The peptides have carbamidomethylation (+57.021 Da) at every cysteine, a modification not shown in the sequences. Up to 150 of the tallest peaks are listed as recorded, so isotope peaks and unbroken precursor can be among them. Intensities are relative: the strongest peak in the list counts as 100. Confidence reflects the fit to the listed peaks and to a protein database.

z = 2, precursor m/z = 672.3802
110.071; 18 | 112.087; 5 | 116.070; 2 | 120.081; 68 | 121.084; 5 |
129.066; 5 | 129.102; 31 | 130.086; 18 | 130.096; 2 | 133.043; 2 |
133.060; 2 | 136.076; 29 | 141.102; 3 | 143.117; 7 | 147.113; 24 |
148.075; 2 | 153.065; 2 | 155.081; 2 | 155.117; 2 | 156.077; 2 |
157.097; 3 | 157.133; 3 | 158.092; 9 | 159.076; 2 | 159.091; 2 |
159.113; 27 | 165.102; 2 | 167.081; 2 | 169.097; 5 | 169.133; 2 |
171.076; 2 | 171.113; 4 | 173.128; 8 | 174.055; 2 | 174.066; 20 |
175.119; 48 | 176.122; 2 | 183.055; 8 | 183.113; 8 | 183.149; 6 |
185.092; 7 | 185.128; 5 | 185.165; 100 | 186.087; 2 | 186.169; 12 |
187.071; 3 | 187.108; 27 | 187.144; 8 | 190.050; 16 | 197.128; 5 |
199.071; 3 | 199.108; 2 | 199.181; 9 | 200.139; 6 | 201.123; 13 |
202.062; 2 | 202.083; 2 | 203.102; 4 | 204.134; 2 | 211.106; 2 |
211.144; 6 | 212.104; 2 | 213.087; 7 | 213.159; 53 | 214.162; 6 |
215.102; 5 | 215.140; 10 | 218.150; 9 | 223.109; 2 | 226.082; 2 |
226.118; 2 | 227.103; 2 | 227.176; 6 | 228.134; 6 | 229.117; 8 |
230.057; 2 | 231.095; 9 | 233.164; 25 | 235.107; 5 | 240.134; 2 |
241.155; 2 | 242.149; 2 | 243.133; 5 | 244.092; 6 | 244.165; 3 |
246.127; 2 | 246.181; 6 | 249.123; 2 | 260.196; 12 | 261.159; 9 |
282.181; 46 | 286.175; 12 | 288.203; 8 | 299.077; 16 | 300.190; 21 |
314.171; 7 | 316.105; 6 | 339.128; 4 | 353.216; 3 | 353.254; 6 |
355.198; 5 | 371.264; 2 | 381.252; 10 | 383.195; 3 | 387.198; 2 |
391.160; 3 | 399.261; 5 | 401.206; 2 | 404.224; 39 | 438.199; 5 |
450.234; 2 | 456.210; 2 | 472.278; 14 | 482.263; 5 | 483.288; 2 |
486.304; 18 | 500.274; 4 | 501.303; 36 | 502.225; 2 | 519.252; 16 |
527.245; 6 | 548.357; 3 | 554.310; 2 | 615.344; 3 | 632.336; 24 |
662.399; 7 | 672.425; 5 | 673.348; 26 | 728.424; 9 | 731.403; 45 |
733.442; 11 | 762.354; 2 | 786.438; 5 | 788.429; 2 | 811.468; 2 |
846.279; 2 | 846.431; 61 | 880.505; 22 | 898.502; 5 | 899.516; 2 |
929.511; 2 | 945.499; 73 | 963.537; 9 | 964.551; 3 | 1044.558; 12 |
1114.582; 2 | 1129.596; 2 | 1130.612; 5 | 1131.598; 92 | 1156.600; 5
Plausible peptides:
- LVSVVDVIDQTR (confidence 99%)
Theoretical neutral mass: 1342.7456 Da | Bond coverage: 9 of 11 | Neutral mass: 1342.746 Da
Peak labels: 112.087 Imm-R-NH3 | 158.092 y1-NH3 | 159.113 int(VS-CO) | 169.097 int(VS-H2O) | 175.119 y1 | 176.122 y1 isotope | 185.165 a2 | 186.169 a2 isotope | 187.108 int(VS) | 201.123 int(ID-CO) | 213.159 b2 | 214.162 b2 isotope | 215.102 int(VD) | 229.117 int(ID) | 244.092 int(DQ) | 282.181 b3-H2O | 286.175 int(VSV) | 300.190 b3 | 314.171 int(VVD) | 371.264 a4 | 381.252 b4-H2O | 387.198 y3-NH3 | 399.261 b4 | 401.206 int(SVVD) | 404.224 y3 | 502.225 y4-NH3 | 519.252 y4 | 632.336 y5 | 731.403 y6 | 846.431 y7 | 945.499 y8 | 1044.558 y9 | 1114.582 y10-NH3 | 1131.598 y10

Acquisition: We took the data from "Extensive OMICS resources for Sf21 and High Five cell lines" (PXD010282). Organisms in this study: Spodoptera frugiperda and Trichoplusia ni. Digestion enzyme: trypsin. Multiply charged fragments may be listed at their singly charged m/z, since the data were charge-deconvoluted.